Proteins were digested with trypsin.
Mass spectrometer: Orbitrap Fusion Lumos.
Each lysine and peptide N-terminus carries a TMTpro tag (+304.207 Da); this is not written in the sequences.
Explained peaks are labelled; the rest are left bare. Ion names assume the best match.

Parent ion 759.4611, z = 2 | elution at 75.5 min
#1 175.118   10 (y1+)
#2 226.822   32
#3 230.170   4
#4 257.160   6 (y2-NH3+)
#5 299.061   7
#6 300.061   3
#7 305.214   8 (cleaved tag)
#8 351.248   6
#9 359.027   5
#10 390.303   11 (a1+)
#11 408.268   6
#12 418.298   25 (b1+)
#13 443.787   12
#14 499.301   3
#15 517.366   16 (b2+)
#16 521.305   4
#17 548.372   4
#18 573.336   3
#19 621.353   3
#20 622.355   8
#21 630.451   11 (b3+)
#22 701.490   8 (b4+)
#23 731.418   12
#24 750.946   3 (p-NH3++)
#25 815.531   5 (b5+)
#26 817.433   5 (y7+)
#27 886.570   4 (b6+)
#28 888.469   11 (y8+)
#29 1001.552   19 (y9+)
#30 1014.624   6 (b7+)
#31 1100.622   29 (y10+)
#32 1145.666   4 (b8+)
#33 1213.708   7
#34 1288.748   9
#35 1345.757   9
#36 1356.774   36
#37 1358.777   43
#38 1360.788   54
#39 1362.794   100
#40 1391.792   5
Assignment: LVLANAQMVVR - 0.99
Elemental formula: C61[13C]7H121N17[15N]2O17S | Monoisotopic mass: 1516.9084 Da | Mass error: -0.5 ppm | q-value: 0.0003 | Measured neutral mass: 1516.908 Da | Stretches of unproven order: none